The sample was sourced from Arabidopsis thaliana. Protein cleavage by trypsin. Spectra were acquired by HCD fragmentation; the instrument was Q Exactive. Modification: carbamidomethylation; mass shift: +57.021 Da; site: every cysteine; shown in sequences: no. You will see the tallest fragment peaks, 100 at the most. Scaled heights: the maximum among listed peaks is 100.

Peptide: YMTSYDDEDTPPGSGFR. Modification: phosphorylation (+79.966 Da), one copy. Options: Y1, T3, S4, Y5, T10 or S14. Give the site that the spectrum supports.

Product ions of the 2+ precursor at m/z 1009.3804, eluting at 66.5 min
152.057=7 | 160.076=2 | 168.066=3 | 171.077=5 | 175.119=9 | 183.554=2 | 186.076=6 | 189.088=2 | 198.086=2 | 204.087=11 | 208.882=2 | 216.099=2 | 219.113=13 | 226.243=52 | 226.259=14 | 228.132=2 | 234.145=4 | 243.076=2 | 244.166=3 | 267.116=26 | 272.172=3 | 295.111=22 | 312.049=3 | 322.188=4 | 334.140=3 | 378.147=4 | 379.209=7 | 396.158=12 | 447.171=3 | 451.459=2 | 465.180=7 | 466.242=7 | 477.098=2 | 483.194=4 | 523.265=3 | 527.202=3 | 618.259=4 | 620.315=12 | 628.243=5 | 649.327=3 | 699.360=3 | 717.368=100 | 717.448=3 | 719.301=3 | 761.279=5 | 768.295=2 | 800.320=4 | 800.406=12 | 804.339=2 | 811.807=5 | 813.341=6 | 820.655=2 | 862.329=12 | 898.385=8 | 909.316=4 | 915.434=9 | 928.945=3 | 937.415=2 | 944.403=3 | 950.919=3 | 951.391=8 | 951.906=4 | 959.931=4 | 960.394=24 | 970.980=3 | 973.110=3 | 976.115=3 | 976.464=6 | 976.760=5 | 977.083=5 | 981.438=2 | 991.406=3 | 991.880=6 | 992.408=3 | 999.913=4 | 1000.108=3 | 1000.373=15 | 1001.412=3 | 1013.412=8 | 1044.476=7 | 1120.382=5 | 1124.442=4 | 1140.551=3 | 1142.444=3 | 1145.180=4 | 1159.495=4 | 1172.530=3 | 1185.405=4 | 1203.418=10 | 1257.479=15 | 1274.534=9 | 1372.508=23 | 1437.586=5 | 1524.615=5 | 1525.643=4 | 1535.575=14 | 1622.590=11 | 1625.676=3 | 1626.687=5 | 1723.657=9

T10, not S14, is consistent with y4+ at 466.242, y6+ at 620.315 and y7+ at 717.368. The ions y9+ at 1013.412, y11+ at 1257.479 and y12+ at 1372.508 fit T10 and not Y5. Take y11+ at 1257.479, y12+ at 1372.508 and y13+ at 1535.575: this evidence fits T10 and not S4. T10 bears the modification, and the peptide is YMTSYDDEDT[Phospho]PPGSGFR.

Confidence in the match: high
Peak assignments: y1+ = 175.12; y2+ = 322.19; y3+ = 379.21; y4+ = 466.24; y5+ = 523.27; y6+ = 620.32; y7+ = 717.37; y8+ = 898.39; y9+ = 1013.41; y10+ = 1142.44; y11+ = 1257.48; y12+ = 1372.51; y13+ = 1535.58; y13++ = 768.30; y14+ = 1622.59; y14++ = 811.81; y15+ = 1723.66; y15++ = 862.33; b2+ = 295.11; b3+ = 396.16; b4+ = 483.19; b6+ = 761.28; b9+ = 1120.38; y7-H2O+ = 699.36; y8-H3PO4+ = 800.41; y9-H3PO4+ = 915.43; y10-H3PO4+ = 1044.48; y10-H2O+ = 1124.44; y11-H3PO4+ = 1159.50; y12-H3PO4+ = 1274.53; y13-H3PO4+ = 1437.59; y13-H3PO4++ = 719.30; y14-H3PO4+ = 1524.62; y15-H3PO4+ = 1625.68; y15-H3PO4++ = 813.34; b3-H2O+ = 378.15; b4-H2O+ = 465.18; b5-H2O+ = 628.24; b10-H3PO4+ = 1203.42; a2+ = 267.12; prec-H3PO4++ = 960.39; prec-H2O++ = 1000.37; int TS-H2O = 171.08; int TS = 189.09; y15-H3PO4+ M+1 = 1626.69